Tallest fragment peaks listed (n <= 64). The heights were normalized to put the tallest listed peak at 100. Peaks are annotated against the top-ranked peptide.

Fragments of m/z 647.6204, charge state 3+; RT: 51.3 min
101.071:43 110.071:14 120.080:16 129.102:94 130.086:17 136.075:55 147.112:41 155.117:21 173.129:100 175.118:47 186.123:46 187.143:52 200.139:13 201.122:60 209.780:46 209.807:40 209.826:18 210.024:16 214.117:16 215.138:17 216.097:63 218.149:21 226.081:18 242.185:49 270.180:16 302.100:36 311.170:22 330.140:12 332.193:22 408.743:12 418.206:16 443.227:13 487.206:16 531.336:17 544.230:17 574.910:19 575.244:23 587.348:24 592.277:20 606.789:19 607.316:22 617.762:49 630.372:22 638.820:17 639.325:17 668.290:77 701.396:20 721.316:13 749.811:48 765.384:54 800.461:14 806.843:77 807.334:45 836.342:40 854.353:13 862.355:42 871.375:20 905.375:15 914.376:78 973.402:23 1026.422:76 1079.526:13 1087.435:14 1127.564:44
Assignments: y1 +K (147.11) | y2 +A (218.15) | y3 +N (332.19) | y5 +ME (592.28) | y6 +E (721.32) | y7 +D (836.34) | y8 +H (973.40) | y8++ (487.21) | y9 +N (1087.44) | y9++ (544.23) | y10++ +F (617.76) | y11++ +T (668.29) | y12++ +Y (749.81) | y13++ +N (806.84) | y15++ +SQ (914.38) | b2 +LS (201.12) | b4 +QN (443.23) | b14++ (862.36) | y1-H2O (129.10) | y1-NH3 (130.09) | y2-H2O (200.14) | y5-NH3 (575.24) | y15-H2O++ (905.38) | b3-H2O (311.17) | a2 (173.13) | internal-SQ (216.10) | internal-SQN (330.14) | imm(Q) (101.07) | imm(H) (110.07) | imm(F) (120.08) | imm(Y) (136.08)
Ranking:
1) LSQNYTFNHDEMENAK	confident, 99%
Theoretical neutral mass: 1939.8370 Da
Mass error: +1.2 ppm
Matched intensity: 56%
Backbone bonds with an ion: 14 of 15
Source protein: Septation ring formation regulator EzrA (ezrA, A0A3Q8C978)
Protein's organism: Liquorilactobacillus hordei

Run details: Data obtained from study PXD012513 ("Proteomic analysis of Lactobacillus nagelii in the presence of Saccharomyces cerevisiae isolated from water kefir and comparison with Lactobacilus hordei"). Label-free proteomics of water kefir lactic acid bacteria (Lactobacillus nagelii and Lactobacillus hordei) grown alone or in co-culture with Saccharomyces cerevisiae, to predict metabolic exchange between bacteria and yeast. Cultures were grown in water kefir medium for 10 h in triplicate; this dataset holds a single-culture L. hordei run. Sample details: organism: Liquorilactobacillus hordei; strain: TMW 1.1822; material: whole culture cells; treatment: none (single culture); time: 10 hour; medium: water kefir medium. The digesting enzyme was trypsin. Fragmentation was carried out by HCD, with Q Exactive HF as the instrument.